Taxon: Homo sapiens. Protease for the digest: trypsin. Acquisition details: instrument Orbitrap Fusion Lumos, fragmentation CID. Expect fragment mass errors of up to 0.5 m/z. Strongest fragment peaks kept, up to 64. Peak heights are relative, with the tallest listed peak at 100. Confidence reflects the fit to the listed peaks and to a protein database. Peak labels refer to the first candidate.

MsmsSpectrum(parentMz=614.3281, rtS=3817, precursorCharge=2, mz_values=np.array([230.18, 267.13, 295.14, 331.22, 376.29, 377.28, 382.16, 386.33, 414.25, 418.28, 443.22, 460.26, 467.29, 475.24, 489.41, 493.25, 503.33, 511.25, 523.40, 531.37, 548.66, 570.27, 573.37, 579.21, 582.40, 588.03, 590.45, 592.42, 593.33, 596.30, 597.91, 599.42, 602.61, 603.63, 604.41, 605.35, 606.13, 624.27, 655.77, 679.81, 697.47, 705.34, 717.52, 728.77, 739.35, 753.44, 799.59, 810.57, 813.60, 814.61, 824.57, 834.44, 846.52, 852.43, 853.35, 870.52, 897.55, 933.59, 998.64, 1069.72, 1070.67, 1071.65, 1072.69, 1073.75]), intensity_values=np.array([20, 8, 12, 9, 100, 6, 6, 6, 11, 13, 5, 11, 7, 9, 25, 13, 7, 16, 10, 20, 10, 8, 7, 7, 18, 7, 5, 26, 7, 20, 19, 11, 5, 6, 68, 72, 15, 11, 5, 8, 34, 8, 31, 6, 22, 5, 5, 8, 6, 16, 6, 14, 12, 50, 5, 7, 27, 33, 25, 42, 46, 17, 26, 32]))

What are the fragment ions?
267.13: a2+; 295.14: b2+; 376.29: y1+; 377.28: y1+ isotope; 382.16: b3+; 467.29: y6++; 489.41: y2+; 493.25: b4-H2O+; 511.25: b4+; 596.30: a5+; 604.41: y3+; 605.35: prec-H2O++; 624.27: b5+; 717.52: y4+; 739.35: b6+; 834.44: b7-H2O+; 846.52: y5+; 852.43: b7+; 853.35: b7+ isotope; 933.59: y6+

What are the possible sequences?
#1 MYSEIDIK(+229.16) (confident, 99%)

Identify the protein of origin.
116 kDa U5 small nuclear ribonucleoprotein component (EFTUD2, Q15029), residues 647 to 654.

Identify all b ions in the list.
b2, b3, b4, b5, b6 and b7.